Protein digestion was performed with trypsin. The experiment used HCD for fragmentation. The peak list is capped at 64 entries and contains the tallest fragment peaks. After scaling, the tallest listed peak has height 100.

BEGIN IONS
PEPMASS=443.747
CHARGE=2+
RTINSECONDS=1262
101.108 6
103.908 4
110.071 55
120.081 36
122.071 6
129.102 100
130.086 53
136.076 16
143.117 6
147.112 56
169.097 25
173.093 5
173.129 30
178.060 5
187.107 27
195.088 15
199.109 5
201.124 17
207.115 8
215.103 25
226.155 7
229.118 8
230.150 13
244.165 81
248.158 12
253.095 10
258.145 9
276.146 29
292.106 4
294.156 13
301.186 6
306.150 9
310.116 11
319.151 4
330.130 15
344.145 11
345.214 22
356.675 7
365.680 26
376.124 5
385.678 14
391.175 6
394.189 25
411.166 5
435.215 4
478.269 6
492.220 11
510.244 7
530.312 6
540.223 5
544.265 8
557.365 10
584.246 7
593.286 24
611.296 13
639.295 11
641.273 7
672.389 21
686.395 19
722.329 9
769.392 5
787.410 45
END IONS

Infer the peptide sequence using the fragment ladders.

The 2+ precursor ion, m/z 443.747, has neutral mass 885.479 Da.

The y series goes from the C-terminus, and its starting value is water plus a proton (19.018):
y1 147.112: +128.094 = K
y2 244.165: +97.053 = P
y3 345.214: +101.049 = T
y5 557.365: +212.151 = a gap, perhaps L/I + V
y6 672.389: +115.024 = D
y7 787.410: +115.021 = D
Last y ion to MH+: 99.08 = V

b series, read from the N-terminus, beginning at a proton (1.007):
b2 215.103: +214.096 = a gap, perhaps D + V
b3 330.130: +115.027 = D

Result: VDD[212.151]TPK, incomplete where a mass is shown.

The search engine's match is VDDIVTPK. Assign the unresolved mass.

212.151: IV, 212.152 by calculation
Whole peptide: calculated 885.481 Da, measured 885.479.

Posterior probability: 99%
Peak identities: immonium K 101.108, y1-H2O 129.102, y1-NH3 130.086, y1 147.112, a2 187.107, b2 215.103, y2-H2O 226.155, y2 244.165, b3 330.130, internal DDI 344.145, y3 345.214, y5 557.365, y6 672.389, y7 787.410